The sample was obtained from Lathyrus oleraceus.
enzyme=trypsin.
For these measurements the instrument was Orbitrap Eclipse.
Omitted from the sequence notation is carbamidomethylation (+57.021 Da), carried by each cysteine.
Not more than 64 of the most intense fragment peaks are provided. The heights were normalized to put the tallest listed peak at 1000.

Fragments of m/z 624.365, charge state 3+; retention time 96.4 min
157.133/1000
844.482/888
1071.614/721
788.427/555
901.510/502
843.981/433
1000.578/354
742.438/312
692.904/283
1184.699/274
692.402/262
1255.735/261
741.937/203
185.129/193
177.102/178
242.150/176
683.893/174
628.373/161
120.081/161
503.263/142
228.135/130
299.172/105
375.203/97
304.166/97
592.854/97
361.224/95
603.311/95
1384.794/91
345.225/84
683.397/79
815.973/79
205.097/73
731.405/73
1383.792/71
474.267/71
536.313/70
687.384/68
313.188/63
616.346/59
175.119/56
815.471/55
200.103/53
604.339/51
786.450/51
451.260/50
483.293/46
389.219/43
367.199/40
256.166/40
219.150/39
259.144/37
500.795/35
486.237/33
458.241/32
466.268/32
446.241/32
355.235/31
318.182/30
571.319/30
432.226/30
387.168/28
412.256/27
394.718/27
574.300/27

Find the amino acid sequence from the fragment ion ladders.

Precursor record: m/z 624.365 | charge 3+ | neutral mass 1870.073 Da.

Start at 19.018 (water plus a proton) and follow the y series from the C-terminus:
y1 175.119: +156.101 = R
y3 345.225: +170.106 = possibly A + V, or G + L/I (order not shown)
y4 474.267: +129.042 = E
y5 603.311: +129.044 = E
y6 731.405: +128.094 = K
y7 788.427: +57.022 = G
y8 901.510: +113.083 = L/I
y9 1000.578: +99.068 = V
y10 1071.614: +71.036 = A
y11 1184.699: +113.085 = L/I
y12 1255.735: +71.036 = A
y13 1383.792: +128.057 = Q
Delta (MH+ - last y): 487.29 = unidentified residues

b series | from N-terminus | start H+ (1.007):
b2 185.129: +184.122 = possibly A + L/I (order not shown)
b3 242.150: +57.021 = G
b4 389.219: +147.069 = F
b6 616.346: +227.127 = possibly A + R, or L/I + N, or Q + V (order not shown)
b7 687.384: +71.038 = A

Across the two ladders, b 389.219 to the complement of y 1383.792: 99.08 = V

Combined: (184.122 Da)GFVQALAVLGKEE(170.106 Da)R. These steps give only the mass of each gap. L is written for L/I.

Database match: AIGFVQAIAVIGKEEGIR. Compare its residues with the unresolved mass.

184.122 Da is AI, whose residues add up to 184.121.
170.106 Da is GI, whose residues add up to 170.106.
The whole peptide comes to 1870.068 Da, against 1870.073 measured.

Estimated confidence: confident
Peak assignments: 120.081 (immonium F), 157.133 (a2), 175.119 (y1), 177.102 (internal-GF-CO), 185.129 (b2), 200.103 (internal-QA), 205.097 (internal-GF), 228.135 (internal-VQ), 242.150 (b3), 256.166 (internal-AIA), 299.172 (internal-VQA), 304.166 (internal-GFV), 313.188 (internal-QAI), 318.182 (internal-IGF), 345.225 (y3), 355.235 (internal-AIAV), 361.224 (a4), 375.203 (internal-FVQ), 389.219 (b4), 394.718 (y7^2+), 412.256 (internal-VQAI), 432.226 (internal-GFVQ), 446.241 (internal-FVQA), 451.260 (y8^2+), 474.267 (y4), 500.795 (y9^2+), 536.313 (y10^2+), 592.854 (y11^2+), 603.311 (y5), 616.346 (b6), 628.373 (y12^2+), 683.397 (y13-H2O^2+), 683.893 (y13-NH3^2+), 687.384 (b7), 692.402 (y13^2+), 692.904 (y13^2+ M+1), 731.405 (y6), 741.937 (y14^2+), 742.438 (y14^2+ M+1), 788.427 (y7), 815.471 (y15^2+), 815.973 (y15^2+ M+1), 843.981 (y16^2+), 901.510 (y8), 1000.578 (y9), 1071.614 (y10), 1184.699 (y11), 1255.735 (y12), 1383.792 (y13), 1384.794 (y13 M+1)